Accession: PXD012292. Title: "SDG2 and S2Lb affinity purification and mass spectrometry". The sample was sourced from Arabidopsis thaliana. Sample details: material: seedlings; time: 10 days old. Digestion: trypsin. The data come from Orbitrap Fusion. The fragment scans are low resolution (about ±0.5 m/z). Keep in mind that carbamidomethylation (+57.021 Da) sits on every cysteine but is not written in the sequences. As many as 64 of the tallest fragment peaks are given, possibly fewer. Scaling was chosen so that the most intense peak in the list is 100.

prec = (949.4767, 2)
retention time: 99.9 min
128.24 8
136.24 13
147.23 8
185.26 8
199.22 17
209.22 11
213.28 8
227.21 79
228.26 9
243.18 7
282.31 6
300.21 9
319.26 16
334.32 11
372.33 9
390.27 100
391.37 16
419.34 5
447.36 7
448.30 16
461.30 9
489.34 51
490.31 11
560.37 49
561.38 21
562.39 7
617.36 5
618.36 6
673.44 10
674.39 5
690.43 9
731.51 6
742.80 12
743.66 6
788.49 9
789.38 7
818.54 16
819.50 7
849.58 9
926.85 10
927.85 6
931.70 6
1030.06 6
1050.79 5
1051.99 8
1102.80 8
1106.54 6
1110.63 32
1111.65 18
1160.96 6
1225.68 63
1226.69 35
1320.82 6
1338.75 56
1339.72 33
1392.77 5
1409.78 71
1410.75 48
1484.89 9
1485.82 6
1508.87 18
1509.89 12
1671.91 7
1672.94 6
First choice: (ac)-LAYVALDYEQELETAK [probable, 85%]; or something unlisted [unlikely, 15%]
Modifications: acetylation on the N-terminus
Error: +1.7 ppm
Bond coverage: 12 of 15
Protein match: Actin-7 (ACT7, P53492)
Species: Arabidopsis thaliana
Neutral mass: 1896.939 Da
Residues whose order the peaks leave open: L1-A2, Y8-E9, T14-A15
Assigned peaks:
mz,ion
128.24,a1
136.24,immonium Y
147.23,y1
199.22,a2
209.22,b2-H2O
227.21,b2
319.26,y3
372.33,b3-H2O
390.27,b3
391.37,b3 isotope
448.30,y4
461.30,a4
489.34,b4
490.31,b4 isotope
560.37,b5
561.38,y5
562.39,y5 isotope
673.44,b6
674.39,b6 isotope
690.43,y6
788.49,b7
818.54,y7
819.50,y7 isotope
1110.63,y9
1111.65,y9 isotope
1225.68,y10
1226.69,y10 isotope
1338.75,y11
1339.72,y11 isotope
1392.77,y12-NH3
1409.78,y12
1410.75,y12 isotope
1508.87,y13
1509.89,y13 isotope
1671.91,y14
1672.94,y14 isotope